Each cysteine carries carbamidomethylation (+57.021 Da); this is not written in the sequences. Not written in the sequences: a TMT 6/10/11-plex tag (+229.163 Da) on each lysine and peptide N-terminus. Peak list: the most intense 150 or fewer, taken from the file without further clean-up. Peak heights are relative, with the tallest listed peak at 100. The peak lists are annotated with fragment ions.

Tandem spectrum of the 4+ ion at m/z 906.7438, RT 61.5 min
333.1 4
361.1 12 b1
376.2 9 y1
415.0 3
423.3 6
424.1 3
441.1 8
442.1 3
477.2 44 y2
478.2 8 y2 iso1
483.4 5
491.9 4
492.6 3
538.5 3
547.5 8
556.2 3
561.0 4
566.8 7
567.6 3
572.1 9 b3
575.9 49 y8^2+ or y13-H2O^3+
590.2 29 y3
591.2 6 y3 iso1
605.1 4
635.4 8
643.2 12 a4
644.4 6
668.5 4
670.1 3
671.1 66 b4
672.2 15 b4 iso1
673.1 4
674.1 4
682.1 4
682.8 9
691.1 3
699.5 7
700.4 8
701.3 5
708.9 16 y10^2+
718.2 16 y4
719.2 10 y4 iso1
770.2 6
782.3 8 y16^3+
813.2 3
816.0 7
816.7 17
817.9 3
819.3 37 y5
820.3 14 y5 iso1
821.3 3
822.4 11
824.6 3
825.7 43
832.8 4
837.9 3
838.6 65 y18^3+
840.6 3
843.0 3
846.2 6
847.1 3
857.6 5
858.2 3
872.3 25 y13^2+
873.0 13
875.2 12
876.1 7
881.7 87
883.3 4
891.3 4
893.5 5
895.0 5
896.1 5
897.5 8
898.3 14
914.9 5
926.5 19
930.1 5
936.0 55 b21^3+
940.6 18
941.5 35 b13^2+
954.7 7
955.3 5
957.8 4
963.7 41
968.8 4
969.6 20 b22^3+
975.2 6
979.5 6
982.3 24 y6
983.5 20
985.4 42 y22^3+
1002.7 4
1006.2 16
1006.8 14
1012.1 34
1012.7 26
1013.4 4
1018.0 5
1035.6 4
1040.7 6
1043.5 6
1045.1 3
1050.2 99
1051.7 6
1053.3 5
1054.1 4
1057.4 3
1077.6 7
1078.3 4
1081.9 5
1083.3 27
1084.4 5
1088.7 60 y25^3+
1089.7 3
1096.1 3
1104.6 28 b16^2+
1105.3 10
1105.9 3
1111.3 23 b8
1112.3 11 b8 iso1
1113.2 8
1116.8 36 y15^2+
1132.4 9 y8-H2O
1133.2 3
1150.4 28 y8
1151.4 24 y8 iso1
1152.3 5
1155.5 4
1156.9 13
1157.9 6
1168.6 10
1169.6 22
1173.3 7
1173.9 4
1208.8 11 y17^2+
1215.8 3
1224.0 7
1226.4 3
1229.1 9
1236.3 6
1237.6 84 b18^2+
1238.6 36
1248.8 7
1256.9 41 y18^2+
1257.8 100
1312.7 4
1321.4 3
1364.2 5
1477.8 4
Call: MPNVPNTQPAIMKPTEEHPAYTQITK
Match probability: 99%
Molecular formula: C153[13C]12H266N37[15N]3O46S2
Calculated monoisotopic mass: 3622.9460 Da
Precursor mass error: +0.0 ppm
Share of listed intensity explained: 46%
Bonds covered: 16 of 25
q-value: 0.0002
From protein: Secretory carrier-associated membrane protein 1 (Scamp1, Q8K021)
Protein's organism: Mus musculus
Order taken from the database: P2-N3, P5-Q8, M12-K13, P14-E16, E17-H18, P19-A20

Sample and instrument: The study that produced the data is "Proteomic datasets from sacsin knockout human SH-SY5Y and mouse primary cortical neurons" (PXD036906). Material from Mus musculus was analysed. Protein cleavage by trypsin. Fragmentation mode: CID. Fragment masses are of low resolution, good to about 0.5 m/z.